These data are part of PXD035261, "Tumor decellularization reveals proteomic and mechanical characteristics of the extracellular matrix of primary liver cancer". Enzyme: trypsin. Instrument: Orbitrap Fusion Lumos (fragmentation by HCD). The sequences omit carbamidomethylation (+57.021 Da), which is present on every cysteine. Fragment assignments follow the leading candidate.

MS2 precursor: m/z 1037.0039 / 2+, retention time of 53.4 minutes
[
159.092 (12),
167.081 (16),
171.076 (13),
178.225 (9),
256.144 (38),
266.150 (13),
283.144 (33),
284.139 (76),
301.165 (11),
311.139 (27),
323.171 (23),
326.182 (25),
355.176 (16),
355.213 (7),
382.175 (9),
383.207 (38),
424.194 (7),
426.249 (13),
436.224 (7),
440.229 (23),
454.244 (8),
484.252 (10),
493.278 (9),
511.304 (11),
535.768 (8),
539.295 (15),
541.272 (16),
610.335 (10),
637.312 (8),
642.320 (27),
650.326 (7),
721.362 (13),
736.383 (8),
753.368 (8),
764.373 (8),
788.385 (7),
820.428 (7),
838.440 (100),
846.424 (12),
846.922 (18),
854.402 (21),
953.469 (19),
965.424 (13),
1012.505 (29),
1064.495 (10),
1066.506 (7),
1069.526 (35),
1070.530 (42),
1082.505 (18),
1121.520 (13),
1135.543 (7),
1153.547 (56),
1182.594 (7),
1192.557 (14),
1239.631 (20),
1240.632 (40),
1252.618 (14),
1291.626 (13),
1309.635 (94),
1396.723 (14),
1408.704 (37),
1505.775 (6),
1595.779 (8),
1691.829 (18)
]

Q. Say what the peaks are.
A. imm(W) at 159.092; int(PW-CO) at 256.144; a2 at 283.144; int(PW) at 284.139; b2 at 311.139; y3 at 326.182; int(APW) at 355.176; b3 at 382.175; int(PWV) at 383.207; int(PWVG) at 440.229; int(APWV) at 454.244; y5 at 484.252; int(PWVGV) at 539.295; y6 at 541.272; int(PWVGVA) at 610.335; y7 at 642.320; a6 at 736.383; b6 at 764.373; y9-H2O at 820.428; y9 at 838.440; y17^2 at 846.424; y17^2 isotope at 846.922; y10 at 953.469; y11-H2O at 1064.495; y11 at 1082.505; y12-H2O at 1135.543; y12 at 1153.547; y13 at 1252.618; y14-H2O at 1291.626; y14 at 1309.635; y15 at 1408.704; y17 at 1691.829

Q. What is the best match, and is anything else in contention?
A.
  YFAPWVGVAEDPVTGSAHAV - near certain

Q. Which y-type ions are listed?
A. y3, y5, y6, y7, y9, y10, y11, y12, y13, y14, y15 and y17.

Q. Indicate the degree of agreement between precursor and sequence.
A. The error is -3.4 ppm relative to the theoretical m/z of 1037.0074.